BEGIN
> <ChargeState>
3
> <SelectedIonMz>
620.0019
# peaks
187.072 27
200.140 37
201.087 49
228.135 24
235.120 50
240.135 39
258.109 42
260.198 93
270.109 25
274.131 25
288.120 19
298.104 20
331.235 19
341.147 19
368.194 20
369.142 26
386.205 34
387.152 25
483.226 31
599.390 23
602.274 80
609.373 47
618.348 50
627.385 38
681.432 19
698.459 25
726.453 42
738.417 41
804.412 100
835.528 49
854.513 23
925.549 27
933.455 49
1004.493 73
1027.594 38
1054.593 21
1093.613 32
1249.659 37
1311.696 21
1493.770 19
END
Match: KQEKIVQAEGEAESAKL
Conf.: 99%
Calculated mass: 1856.9844 Da
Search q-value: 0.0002
Protein's organism: Caenorhabditis elegans
Annotation: 260.198 = y2 | 331.235 = y3 | 618.348 = y6 | 804.412 = y8 | 933.455 = y9 | 1004.493 = y10 | 386.205 = b3 | 627.385 = b5 | 726.453 = b6 | 854.513 = b7 | 925.549 = b8 | 1054.593 = b9 | 1311.696 = b12 | 240.135 = b2-NH3 | 368.194 = b3-H2O | 609.373 = b5-H2O | 1093.613 = b10-H2O | 599.390 = a5 | 698.459 = a6 | 187.072 = int. EG | 200.140 = int. AK | 201.087 = int. AE | 228.135 = int. VQ | 258.109 = int. QE | 270.109 = int. AES-H2O | 288.120 = int. AES | 387.152 = int. AEGE

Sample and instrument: The sample is from Caenorhabditis elegans. Experimental condition: strain: syp-4::ha(ie29); gfp::cosa-1(meIs8); genotype: HA-tagged SYP-4, GFP-tagged COSA-1; material: meiotic nuclei from germline; time: young adult (48 hours after L1); medium: peptone-enriched nematode growth medium with E. coli OP50; treatment: bait: anti-HA antibody (SYP-4::HA); extract: anti-HA immunoprecipitation, in-gel digestion. The protein sample was treated with chymotrypsin for digestion.